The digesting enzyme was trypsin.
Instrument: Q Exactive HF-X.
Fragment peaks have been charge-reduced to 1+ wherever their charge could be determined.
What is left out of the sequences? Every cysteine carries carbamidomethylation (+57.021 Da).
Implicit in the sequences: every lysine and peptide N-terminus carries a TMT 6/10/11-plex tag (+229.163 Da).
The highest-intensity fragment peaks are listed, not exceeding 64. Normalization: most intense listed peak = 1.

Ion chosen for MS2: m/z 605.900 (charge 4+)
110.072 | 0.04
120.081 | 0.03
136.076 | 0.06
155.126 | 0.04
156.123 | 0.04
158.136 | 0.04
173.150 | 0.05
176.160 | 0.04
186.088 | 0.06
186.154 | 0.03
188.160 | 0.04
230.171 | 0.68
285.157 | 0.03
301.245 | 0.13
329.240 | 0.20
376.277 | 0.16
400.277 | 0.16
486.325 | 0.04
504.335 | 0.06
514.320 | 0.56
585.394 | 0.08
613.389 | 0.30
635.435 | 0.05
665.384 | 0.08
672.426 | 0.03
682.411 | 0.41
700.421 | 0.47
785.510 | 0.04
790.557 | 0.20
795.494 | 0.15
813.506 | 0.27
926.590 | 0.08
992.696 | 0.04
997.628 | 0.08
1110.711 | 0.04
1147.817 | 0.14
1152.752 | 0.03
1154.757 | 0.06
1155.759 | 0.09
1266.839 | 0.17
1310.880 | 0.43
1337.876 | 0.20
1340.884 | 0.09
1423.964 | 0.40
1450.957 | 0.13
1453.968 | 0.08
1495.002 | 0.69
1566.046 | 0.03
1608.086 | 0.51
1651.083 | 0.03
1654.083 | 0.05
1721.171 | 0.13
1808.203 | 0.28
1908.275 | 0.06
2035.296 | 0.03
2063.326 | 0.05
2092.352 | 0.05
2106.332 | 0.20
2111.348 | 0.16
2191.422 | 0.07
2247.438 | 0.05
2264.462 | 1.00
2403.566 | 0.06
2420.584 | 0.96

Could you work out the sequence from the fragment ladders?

Precursor record: m/z 605.900 | charge 4+ | neutral mass 2419.571 Da.

y ions read from the C-terminal end; the starting point is water plus a proton (19.018):
y1 376.277: +357.259 = K(+229.16)
y3 790.557: +414.280 = a mass that would fit G + K(+229.16)
y4 1147.817: +357.260 = K(+229.16)
y5 1310.880: +163.063 = Y
y6 1423.964: +113.084 = L/I
y7 1495.002: +71.038 = A
y8 1608.086: +113.084 = L/I
y9 1721.171: +113.085 = L/I
y10 1808.203: +87.032 = S
y? 2092.352: +284.149 = a mass that would fit Q + R
How far from the last y ion to MH+? 328.23 = V with the terminal +229.16

b-ion series, N-terminus onward, starting at 1.007 (a proton):
b1 329.240: +328.233 = V with the terminal +229.16
b2 400.277: +71.037 = A
b3 514.320: +114.043 = N
b4 613.389: +99.069 = V
b5 700.421: +87.032 = S
b6 813.506: +113.085 = L/I
b7 926.590: +113.084 = L/I
b8 997.628: +71.038 = A
b9 1110.711: +113.083 = L/I

These steps get as far as VANVSLLALYK[414.280]K, leaving the gaps open. Read L as L or I.

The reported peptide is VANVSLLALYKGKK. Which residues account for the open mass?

The gap of 414.280 is GK[+229.1629], calculated 414.279.
Total: 2419.570 Da calculated, 2419.571 Da from the precursor.

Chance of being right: 0.99
Assignments: 2420.584 [parent]; 1495.002 [y7]; 230.171 [tag ion]; 514.320 [b3]; 1608.086 [y8]; 700.421 [b5]; 1310.880 [y5]; 682.411 [b5-18]; 1423.964 [y6]; 613.389 [b4]; 1808.203 [y10]; 813.506 [b6]; 790.557 [y3]; 329.240 [b1]; 376.277 [y1]; 400.277 [b2]; 795.494 [b6-18]; 1147.817 [y4]; 1721.171 [y9]; 301.245 [a1]; 585.394 [a4]; 997.628 [b8]; 926.590 [b7]; 186.088 [internal AN]; 136.076 [imm. Y]; 2092.352 [y13]; 785.510 [a6]; 1110.711 [b9]; 486.325 [a3]; 285.157 [internal ANV]; 672.426 [a5]